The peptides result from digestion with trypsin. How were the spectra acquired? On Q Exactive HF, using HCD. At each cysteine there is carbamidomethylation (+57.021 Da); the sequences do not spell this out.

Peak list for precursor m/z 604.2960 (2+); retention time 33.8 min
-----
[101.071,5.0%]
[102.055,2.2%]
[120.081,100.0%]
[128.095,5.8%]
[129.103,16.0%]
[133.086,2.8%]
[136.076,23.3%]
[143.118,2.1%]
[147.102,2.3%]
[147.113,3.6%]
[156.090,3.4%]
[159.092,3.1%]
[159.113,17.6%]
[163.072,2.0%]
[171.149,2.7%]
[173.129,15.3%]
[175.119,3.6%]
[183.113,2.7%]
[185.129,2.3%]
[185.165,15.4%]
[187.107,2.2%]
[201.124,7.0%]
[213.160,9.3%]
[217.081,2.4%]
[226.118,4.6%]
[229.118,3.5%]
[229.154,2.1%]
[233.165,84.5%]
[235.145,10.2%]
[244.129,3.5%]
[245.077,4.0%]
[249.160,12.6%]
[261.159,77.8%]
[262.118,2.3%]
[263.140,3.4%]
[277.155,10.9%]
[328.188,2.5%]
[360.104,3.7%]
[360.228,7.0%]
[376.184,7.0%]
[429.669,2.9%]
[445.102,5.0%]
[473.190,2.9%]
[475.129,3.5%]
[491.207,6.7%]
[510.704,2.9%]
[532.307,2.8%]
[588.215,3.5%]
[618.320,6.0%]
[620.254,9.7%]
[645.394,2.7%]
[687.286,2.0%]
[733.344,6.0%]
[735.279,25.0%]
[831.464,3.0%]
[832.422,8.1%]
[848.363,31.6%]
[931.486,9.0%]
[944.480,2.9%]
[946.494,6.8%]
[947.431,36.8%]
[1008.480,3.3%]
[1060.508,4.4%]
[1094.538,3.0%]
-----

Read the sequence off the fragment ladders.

The precursor appears at m/z 604.2960 with charge 2+; its neutral mass is 1206.577 Da.

From the C-terminus, the y series, with water plus one proton (19.018) as its origin:
y1 147.113: +128.095 = K
y3 376.184: +229.071 = maybe D + N; order not shown
y4 491.207: +115.023 = D
y5 620.254: +129.047 = E
y6 735.279: +115.025 = D
y7 848.363: +113.084 = L/I
y9 1060.508: +212.145 = maybe L/I + V; order not shown
From the final y ion to the full peptide (MH+): 147.08 = F

b series read N-terminus first; origin at a proton (1.007):
b2 261.159: +260.152 = maybe F + L/I; order not shown
b3 360.228: +99.069 = V
b 832.422: +472.194 = an unresolved gap
b 947.431: +115.009 = D
Difference between MH+ less water and the last b ion: 242.14 = maybe E + L/I, or K + N; order not shown

Given the precursor mass, the b ion at 261.159 and the y ion at 1060.508 break bonds that are 113.07 apart: L/I
Given the precursor mass, the b ion at 947.431 and the y ion at 147.113 break bonds that are 114.05 apart: N

Sequence matched: FLVLDEDDNK (theoretical mass 1206.577 Da). Note that the steps do not separate L from I.

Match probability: 0.99
Fragment annotation:
* 147.113 = y(1)
* 376.184 = y(3)
* 491.207 = y(4)
* 620.254 = y(5)
* 735.279 = y(6)
* 848.363 = y(7)
* 1060.508 = y(9)
* 261.159 = b(2)
* 360.228 = b(3)
* 832.422 = b(7)
* 947.431 = b(8)
* 129.103 = y(1)-H2O
* 244.129 = y(2)-NH3
* 473.190 = y(4)-H2O
* 233.165 = a(2)
* 185.165 = internal LV-CO
* 201.124 = internal LD-CO
* 213.160 = internal LV
* 217.081 = internal DE-CO
* 229.118 = internal LD
* 245.077 = internal DE
* 328.188 = internal VLD
* 360.104 = internal DED
* 475.129 = internal DEDD
* 102.055 = imm(E)
* 120.081 = imm(F)